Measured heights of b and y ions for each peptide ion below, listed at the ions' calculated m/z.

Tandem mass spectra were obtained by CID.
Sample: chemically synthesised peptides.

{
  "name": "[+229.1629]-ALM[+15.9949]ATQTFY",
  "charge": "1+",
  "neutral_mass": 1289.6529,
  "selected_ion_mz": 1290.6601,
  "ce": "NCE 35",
  "peak_list": [
  {"Mz": 414.29, "intensity": 16, "label": "b2"},
  {"Mz": 561.33, "intensity": 15, "label": "b3"},
  {"Mz": 632.36, "intensity": 17, "label": "b4"},
  {"Mz": 733.41, "intensity": 24, "label": "b5"},
  {"Mz": 861.47, "intensity": 55, "label": "b6"},
  {"Mz": 877.38, "intensity": 1, "label": "y7"},
  {"Mz": 962.52, "intensity": 69, "label": "b7"},
  {"Mz": 990.46, "intensity": 3, "label": "y8"},
  {"Mz": 1109.59, "intensity": 100, "label": "b8"}
]
}

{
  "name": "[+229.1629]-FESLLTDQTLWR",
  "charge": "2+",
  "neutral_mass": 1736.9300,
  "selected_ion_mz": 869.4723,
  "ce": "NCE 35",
  "peak_list": [
  {"Mz": 361.20, "intensity": 3, "label": "y2"},
  {"Mz": 377.24, "intensity": 11, "label": "b1"},
  {"Mz": 474.28, "intensity": 3, "label": "y3"},
  {"Mz": 506.28, "intensity": 26, "label": "b2"},
  {"Mz": 573.32, "intensity": 2, "label": "y9(2+)"},
  {"Mz": 575.33, "intensity": 10, "label": "y4"},
  {"Mz": 593.31, "intensity": 21, "label": "b3"},
  {"Mz": 703.39, "intensity": 100, "label": "y5"},
  {"Mz": 706.40, "intensity": 30, "label": "b4"},
  {"Mz": 818.42, "intensity": 12, "label": "y6"},
  {"Mz": 819.48, "intensity": 35, "label": "b5"},
  {"Mz": 919.46, "intensity": 20, "label": "y7"},
  {"Mz": 920.53, "intensity": 18, "label": "b6"},
  {"Mz": 1032.55, "intensity": 21, "label": "y8"},
  {"Mz": 1035.56, "intensity": 94, "label": "b7"},
  {"Mz": 1145.63, "intensity": 11, "label": "y9"},
  {"Mz": 1163.61, "intensity": 10, "label": "b8"},
  {"Mz": 1232.66, "intensity": 28, "label": "y10"},
  {"Mz": 1264.66, "intensity": 7, "label": "b9"},
  {"Mz": 1361.71, "intensity": 16, "label": "y11"},
  {"Mz": 1377.75, "intensity": 7, "label": "b10"},
  {"Mz": 1563.83, "intensity": 6, "label": "b11"}
]
}

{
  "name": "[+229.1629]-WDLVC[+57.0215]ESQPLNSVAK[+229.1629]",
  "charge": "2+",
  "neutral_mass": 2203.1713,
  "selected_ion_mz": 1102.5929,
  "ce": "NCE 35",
  "peak_list": [
  {"Mz": 376.28, "intensity": 12, "label": "y1"},
  {"Mz": 416.25, "intensity": 6, "label": "b1"},
  {"Mz": 447.31, "intensity": 15, "label": "y2"},
  {"Mz": 531.28, "intensity": 53, "label": "b2"},
  {"Mz": 546.38, "intensity": 5, "label": "y3"},
  {"Mz": 633.41, "intensity": 12, "label": "y4"},
  {"Mz": 644.36, "intensity": 31, "label": "b3"},
  {"Mz": 731.38, "intensity": 1, "label": "y11(2+)"},
  {"Mz": 743.43, "intensity": 36, "label": "b4"},
  {"Mz": 747.46, "intensity": 13, "label": "y5"},
  {"Mz": 860.54, "intensity": 3, "label": "y6"},
  {"Mz": 903.46, "intensity": 14, "label": "b5"},
  {"Mz": 957.59, "intensity": 100, "label": "y7"},
  {"Mz": 1032.50, "intensity": 32, "label": "b6"},
  {"Mz": 1085.65, "intensity": 9, "label": "y8"},
  {"Mz": 1119.53, "intensity": 13, "label": "b7"},
  {"Mz": 1172.68, "intensity": 28, "label": "y9"},
  {"Mz": 1247.59, "intensity": 56, "label": "b8"},
  {"Mz": 1301.73, "intensity": 11, "label": "y10"},
  {"Mz": 1344.65, "intensity": 2, "label": "b9"},
  {"Mz": 1457.73, "intensity": 8, "label": "b10"},
  {"Mz": 1461.76, "intensity": 36, "label": "y11"},
  {"Mz": 1560.83, "intensity": 12, "label": "y12"},
  {"Mz": 1571.77, "intensity": 7, "label": "b11"},
  {"Mz": 1658.80, "intensity": 4, "label": "b12"},
  {"Mz": 1673.91, "intensity": 19, "label": "y13"},
  {"Mz": 1757.87, "intensity": 5, "label": "b13"},
  {"Mz": 1788.94, "intensity": 8, "label": "y14"},
  {"Mz": 1828.91, "intensity": 8, "label": "b14"}
]
}

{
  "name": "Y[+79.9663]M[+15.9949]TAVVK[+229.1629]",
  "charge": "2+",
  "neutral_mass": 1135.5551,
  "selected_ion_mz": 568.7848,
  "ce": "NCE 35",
  "peak_list": [
  {"Mz": 373.75, "intensity": 5, "label": "y5(2+)"},
  {"Mz": 376.28, "intensity": 74, "label": "y1"},
  {"Mz": 391.07, "intensity": 33, "label": "b2"},
  {"Mz": 447.27, "intensity": 3, "label": "y6(2+)"},
  {"Mz": 475.34, "intensity": 100, "label": "y2"},
  {"Mz": 492.12, "intensity": 9, "label": "b3"},
  {"Mz": 563.16, "intensity": 2, "label": "b4"},
  {"Mz": 574.41, "intensity": 23, "label": "y3"},
  {"Mz": 645.45, "intensity": 21, "label": "y4"},
  {"Mz": 662.23, "intensity": 64, "label": "b5"},
  {"Mz": 746.50, "intensity": 29, "label": "y5"},
  {"Mz": 761.29, "intensity": 47, "label": "b6"}
]
}

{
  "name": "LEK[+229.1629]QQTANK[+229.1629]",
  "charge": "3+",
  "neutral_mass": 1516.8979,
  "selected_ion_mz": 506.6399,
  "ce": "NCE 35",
  "peak_list": [
  {"Mz": 243.13, "intensity": 10, "label": "b2"},
  {"Mz": 245.66, "intensity": 3, "label": "y2(2+)"},
  {"Mz": 281.18, "intensity": 1, "label": "y3(2+)"},
  {"Mz": 300.70, "intensity": 13, "label": "b3(2+)"},
  {"Mz": 331.71, "intensity": 6, "label": "y4(2+)"},
  {"Mz": 364.73, "intensity": 17, "label": "b4(2+)"},
  {"Mz": 376.28, "intensity": 40, "label": "y1"},
  {"Mz": 395.73, "intensity": 10, "label": "y5(2+)"},
  {"Mz": 428.76, "intensity": 44, "label": "b5(2+)"},
  {"Mz": 459.76, "intensity": 11, "label": "y6(2+)"},
  {"Mz": 479.28, "intensity": 63, "label": "b6(2+)"},
  {"Mz": 490.32, "intensity": 100, "label": "y2"},
  {"Mz": 514.80, "intensity": 7, "label": "b7(2+)"},
  {"Mz": 561.36, "intensity": 77, "label": "y3"},
  {"Mz": 571.82, "intensity": 13, "label": "b8(2+)"},
  {"Mz": 600.39, "intensity": 22, "label": "b3"},
  {"Mz": 638.39, "intensity": 24, "label": "y7(2+)"},
  {"Mz": 662.40, "intensity": 69, "label": "y4"},
  {"Mz": 702.91, "intensity": 2, "label": "y8(2+)"},
  {"Mz": 728.45, "intensity": 18, "label": "b4"},
  {"Mz": 790.46, "intensity": 7, "label": "y5"},
  {"Mz": 856.51, "intensity": 13, "label": "b5"}
]
}

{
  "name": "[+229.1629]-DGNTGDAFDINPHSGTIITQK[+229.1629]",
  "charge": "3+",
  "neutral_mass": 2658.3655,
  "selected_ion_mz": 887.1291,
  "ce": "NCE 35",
  "peak_list": [
  {"Mz": 345.20, "intensity": 6, "label": "b1"},
  {"Mz": 376.28, "intensity": 18, "label": "y1"},
  {"Mz": 402.22, "intensity": 2, "label": "b2"},
  {"Mz": 504.33, "intensity": 16, "label": "y2"},
  {"Mz": 516.26, "intensity": 7, "label": "b3"},
  {"Mz": 605.38, "intensity": 49, "label": "y3"},
  {"Mz": 607.36, "intensity": 19, "label": "y9(2+)"},
  {"Mz": 617.31, "intensity": 5, "label": "b4"},
  {"Mz": 655.89, "intensity": 61, "label": "y10(2+)"},
  {"Mz": 674.33, "intensity": 4, "label": "b5"},
  {"Mz": 712.91, "intensity": 7, "label": "y11(2+)"},
  {"Mz": 718.47, "intensity": 75, "label": "y4"},
  {"Mz": 769.45, "intensity": 52, "label": "y12(2+)"},
  {"Mz": 789.36, "intensity": 58, "label": "b6"},
  {"Mz": 792.37, "intensity": 40, "label": "b13(2+)"},
  {"Mz": 826.96, "intensity": 16, "label": "y13(2+)"},
  {"Mz": 831.55, "intensity": 29, "label": "y5"},
  {"Mz": 835.88, "intensity": 47, "label": "b14(2+)"},
  {"Mz": 860.39, "intensity": 23, "label": "b7"},
  {"Mz": 864.39, "intensity": 12, "label": "b15(2+)"},
  {"Mz": 900.50, "intensity": 2, "label": "y14(2+)"},
  {"Mz": 914.92, "intensity": 22, "label": "b16(2+)"},
  {"Mz": 932.60, "intensity": 13, "label": "y6"},
  {"Mz": 936.01, "intensity": 38, "label": "y15(2+)"},
  {"Mz": 971.46, "intensity": 32, "label": "b17(2+)"},
  {"Mz": 989.62, "intensity": 66, "label": "y7"},
  {"Mz": 993.53, "intensity": 1, "label": "y16(2+)"},
  {"Mz": 1007.46, "intensity": 15, "label": "b8"},
  {"Mz": 1022.04, "intensity": 4, "label": "y17(2+)"},
  {"Mz": 1028.00, "intensity": 38, "label": "b18(2+)"},
  {"Mz": 1072.56, "intensity": 3, "label": "y18(2+)"},
  {"Mz": 1076.65, "intensity": 82, "label": "y8"},
  {"Mz": 1078.53, "intensity": 11, "label": "b19(2+)"},
  {"Mz": 1122.49, "intensity": 100, "label": "b9"},
  {"Mz": 1129.58, "intensity": 2, "label": "y19(2+)"},
  {"Mz": 1142.56, "intensity": 15, "label": "b20(2+)"},
  {"Mz": 1158.10, "intensity": 6, "label": "y20(2+)"},
  {"Mz": 1213.71, "intensity": 17, "label": "y9"},
  {"Mz": 1235.57, "intensity": 32, "label": "b10"},
  {"Mz": 1310.76, "intensity": 28, "label": "y10"},
  {"Mz": 1349.62, "intensity": 95, "label": "b11"},
  {"Mz": 1424.81, "intensity": 5, "label": "y11"},
  {"Mz": 1583.73, "intensity": 1, "label": "b13"}
]
}

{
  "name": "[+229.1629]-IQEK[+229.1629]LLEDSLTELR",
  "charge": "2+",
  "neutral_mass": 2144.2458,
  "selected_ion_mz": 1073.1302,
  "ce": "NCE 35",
  "peak_list": [
  {"Mz": 343.25, "intensity": 2, "label": "b1"},
  {"Mz": 417.25, "intensity": 1, "label": "y3"},
  {"Mz": 471.31, "intensity": 5, "label": "b2"},
  {"Mz": 518.29, "intensity": 2, "label": "y4"},
  {"Mz": 594.83, "intensity": 2, "label": "y10(2+)"},
  {"Mz": 600.36, "intensity": 6, "label": "b3"},
  {"Mz": 631.38, "intensity": 3, "label": "y5"},
  {"Mz": 714.43, "intensity": 12, "label": "b8(2+)"},
  {"Mz": 718.41, "intensity": 92, "label": "y6"},
  {"Mz": 757.95, "intensity": 4, "label": "b9(2+)"},
  {"Mz": 773.46, "intensity": 13, "label": "y11(2+)"},
  {"Mz": 814.49, "intensity": 4, "label": "b10(2+)"},
  {"Mz": 833.44, "intensity": 20, "label": "y7"},
  {"Mz": 837.98, "intensity": 3, "label": "y12(2+)"},
  {"Mz": 865.01, "intensity": 4, "label": "b11(2+)"},
  {"Mz": 902.01, "intensity": 10, "label": "y13(2+)"},
  {"Mz": 929.53, "intensity": 18, "label": "b12(2+)"},
  {"Mz": 957.61, "intensity": 16, "label": "b4"},
  {"Mz": 962.48, "intensity": 8, "label": "y8"},
  {"Mz": 986.07, "intensity": 16, "label": "b13(2+)"},
  {"Mz": 1183.78, "intensity": 11, "label": "b6"},
  {"Mz": 1188.65, "intensity": 8, "label": "y10"},
  {"Mz": 1312.82, "intensity": 19, "label": "b7"},
  {"Mz": 1427.85, "intensity": 100, "label": "b8"},
  {"Mz": 1514.88, "intensity": 3, "label": "b9"},
  {"Mz": 1545.90, "intensity": 10, "label": "y11"},
  {"Mz": 1627.97, "intensity": 4, "label": "b10"},
  {"Mz": 1674.95, "intensity": 5, "label": "y12"},
  {"Mz": 1729.01, "intensity": 2, "label": "b11"},
  {"Mz": 1803.01, "intensity": 6, "label": "y13"},
  {"Mz": 1858.06, "intensity": 15, "label": "b12"},
  {"Mz": 1971.14, "intensity": 10, "label": "b13"}
]
}

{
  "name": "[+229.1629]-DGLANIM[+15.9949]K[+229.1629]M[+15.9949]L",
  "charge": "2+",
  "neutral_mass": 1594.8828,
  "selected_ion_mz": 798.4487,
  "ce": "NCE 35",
  "peak_list": [
  {"Mz": 345.20, "intensity": 100, "label": "b1"},
  {"Mz": 402.22, "intensity": 16, "label": "b2"},
  {"Mz": 515.30, "intensity": 47, "label": "b3"},
  {"Mz": 586.34, "intensity": 53, "label": "b4"},
  {"Mz": 597.84, "intensity": 2, "label": "y8(2+)"},
  {"Mz": 626.35, "intensity": 4, "label": "y9(2+)"},
  {"Mz": 636.40, "intensity": 16, "label": "y3"},
  {"Mz": 659.38, "intensity": 67, "label": "b8(2+)"},
  {"Mz": 700.38, "intensity": 60, "label": "b5"},
  {"Mz": 732.90, "intensity": 87, "label": "b9(2+)"},
  {"Mz": 783.43, "intensity": 18, "label": "y4"},
  {"Mz": 813.47, "intensity": 42, "label": "b6"},
  {"Mz": 896.51, "intensity": 20, "label": "y5"},
  {"Mz": 960.50, "intensity": 16, "label": "b7"},
  {"Mz": 1010.56, "intensity": 22, "label": "y6"},
  {"Mz": 1081.59, "intensity": 24, "label": "y7"},
  {"Mz": 1194.68, "intensity": 4, "label": "y8"},
  {"Mz": 1251.70, "intensity": 67, "label": "y9"}
]
}

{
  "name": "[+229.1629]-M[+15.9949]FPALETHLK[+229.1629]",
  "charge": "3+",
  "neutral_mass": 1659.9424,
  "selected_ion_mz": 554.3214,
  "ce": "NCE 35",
  "peak_list": [
  {"Mz": 313.71, "intensity": 40, "label": "y3(2+)"},
  {"Mz": 364.24, "intensity": 47, "label": "y4(2+)"},
  {"Mz": 376.28, "intensity": 86, "label": "y1"},
  {"Mz": 377.21, "intensity": 17, "label": "b1"},
  {"Mz": 428.76, "intensity": 6, "label": "y5(2+)"},
  {"Mz": 485.30, "intensity": 6, "label": "y6(2+)"},
  {"Mz": 489.36, "intensity": 100, "label": "y2"},
  {"Mz": 520.82, "intensity": 6, "label": "y7(2+)"},
  {"Mz": 524.27, "intensity": 12, "label": "b2"},
  {"Mz": 569.35, "intensity": 4, "label": "y8(2+)"},
  {"Mz": 586.80, "intensity": 46, "label": "b8(2+)"},
  {"Mz": 626.42, "intensity": 32, "label": "y3"},
  {"Mz": 643.34, "intensity": 24, "label": "b9(2+)"},
  {"Mz": 692.36, "intensity": 21, "label": "b4"},
  {"Mz": 727.47, "intensity": 12, "label": "y4"},
  {"Mz": 805.45, "intensity": 12, "label": "b5"},
  {"Mz": 856.51, "intensity": 4, "label": "y5"},
  {"Mz": 934.49, "intensity": 25, "label": "b6"},
  {"Mz": 1035.54, "intensity": 21, "label": "b7"}
]
}

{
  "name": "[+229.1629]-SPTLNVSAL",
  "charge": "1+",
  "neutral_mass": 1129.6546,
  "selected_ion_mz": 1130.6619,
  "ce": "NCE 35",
  "peak_list": [
  {"Mz": 317.20, "intensity": 2, "label": "b1"},
  {"Mz": 515.30, "intensity": 11, "label": "b3"},
  {"Mz": 628.39, "intensity": 25, "label": "b4"},
  {"Mz": 742.43, "intensity": 83, "label": "b5"},
  {"Mz": 814.47, "intensity": 26, "label": "y8"},
  {"Mz": 841.50, "intensity": 100, "label": "b6"},
  {"Mz": 928.53, "intensity": 63, "label": "b7"},
  {"Mz": 999.57, "intensity": 74, "label": "b8"}
]
}

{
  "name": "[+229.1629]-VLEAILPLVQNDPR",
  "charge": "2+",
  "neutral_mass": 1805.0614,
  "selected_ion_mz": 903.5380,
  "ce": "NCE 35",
  "peak_list": [
  {"Mz": 272.17, "intensity": 41, "label": "y2"},
  {"Mz": 329.24, "intensity": 8, "label": "b1"},
  {"Mz": 442.32, "intensity": 8, "label": "b2"},
  {"Mz": 571.37, "intensity": 23, "label": "b3"},
  {"Mz": 629.30, "intensity": 3, "label": "y5"},
  {"Mz": 642.40, "intensity": 25, "label": "b4"},
  {"Mz": 728.37, "intensity": 4, "label": "y6"},
  {"Mz": 755.49, "intensity": 46, "label": "b5"},
  {"Mz": 841.45, "intensity": 2, "label": "y7"},
  {"Mz": 868.57, "intensity": 69, "label": "b6"},
  {"Mz": 938.51, "intensity": 43, "label": "y8"},
  {"Mz": 965.62, "intensity": 1, "label": "b7"},
  {"Mz": 1051.59, "intensity": 21, "label": "y9"},
  {"Mz": 1078.71, "intensity": 5, "label": "b8"},
  {"Mz": 1164.67, "intensity": 10, "label": "y10"},
  {"Mz": 1177.78, "intensity": 8, "label": "b9"},
  {"Mz": 1235.71, "intensity": 15, "label": "y11"},
  {"Mz": 1305.83, "intensity": 3, "label": "b10"},
  {"Mz": 1364.75, "intensity": 8, "label": "y12"},
  {"Mz": 1419.88, "intensity": 1, "label": "b11"},
  {"Mz": 1477.84, "intensity": 13, "label": "y13"},
  {"Mz": 1534.90, "intensity": 100, "label": "b12"}
]
}